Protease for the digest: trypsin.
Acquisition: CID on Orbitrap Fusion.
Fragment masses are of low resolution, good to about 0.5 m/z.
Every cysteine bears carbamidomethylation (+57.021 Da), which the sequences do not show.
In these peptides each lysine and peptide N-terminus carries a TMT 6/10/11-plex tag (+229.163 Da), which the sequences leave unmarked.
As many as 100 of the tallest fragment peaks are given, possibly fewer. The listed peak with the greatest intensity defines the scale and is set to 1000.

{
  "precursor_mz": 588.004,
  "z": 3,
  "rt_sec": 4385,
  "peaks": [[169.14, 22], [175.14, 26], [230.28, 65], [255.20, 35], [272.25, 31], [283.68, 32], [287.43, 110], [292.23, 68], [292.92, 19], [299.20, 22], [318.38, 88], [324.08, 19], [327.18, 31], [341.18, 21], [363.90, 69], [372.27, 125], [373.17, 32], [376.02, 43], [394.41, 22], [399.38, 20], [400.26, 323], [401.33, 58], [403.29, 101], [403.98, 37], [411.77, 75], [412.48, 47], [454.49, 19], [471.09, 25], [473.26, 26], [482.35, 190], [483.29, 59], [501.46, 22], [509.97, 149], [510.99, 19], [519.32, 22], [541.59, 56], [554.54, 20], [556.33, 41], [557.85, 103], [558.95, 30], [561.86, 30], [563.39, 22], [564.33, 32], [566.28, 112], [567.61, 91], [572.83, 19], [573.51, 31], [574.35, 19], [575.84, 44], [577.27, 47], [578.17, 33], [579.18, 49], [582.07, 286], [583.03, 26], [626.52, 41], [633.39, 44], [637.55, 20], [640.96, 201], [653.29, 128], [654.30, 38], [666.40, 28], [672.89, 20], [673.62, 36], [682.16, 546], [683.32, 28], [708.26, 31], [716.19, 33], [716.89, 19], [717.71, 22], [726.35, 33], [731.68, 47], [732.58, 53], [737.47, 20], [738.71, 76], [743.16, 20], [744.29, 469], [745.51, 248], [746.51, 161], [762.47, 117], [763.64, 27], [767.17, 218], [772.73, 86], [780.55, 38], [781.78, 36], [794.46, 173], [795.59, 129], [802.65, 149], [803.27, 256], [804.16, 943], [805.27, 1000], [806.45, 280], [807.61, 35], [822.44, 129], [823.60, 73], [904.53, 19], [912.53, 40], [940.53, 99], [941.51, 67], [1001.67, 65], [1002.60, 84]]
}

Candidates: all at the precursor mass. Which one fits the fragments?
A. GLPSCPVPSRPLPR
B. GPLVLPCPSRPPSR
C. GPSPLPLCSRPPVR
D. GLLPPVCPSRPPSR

Best fit: A
Counting the matched b and y ions gives 15 for A, 7 for B, 6 for C and 9 for D.

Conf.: 99%
Interpreted peaks: 175.14 y_1, 272.25 y_2, 482.35 y_4, 822.44 y_7, 411.77 y_7++, 509.97 y_9++, 633.39 y_11++, 682.16 y_12++, 400.26 b_2, 744.29 b_5, 940.53 b_7, 519.32 b_8++, 640.96 b_10++, 794.46 b_13++, 566.28 b_4-H2O, 726.35 b_5-H2O, 372.27 a_2, 582.07 precursor-H2O+++, 401.33 b_2 13C, 483.29 y_4 13C, 823.60 y_7 13C, 941.51 b_7 13C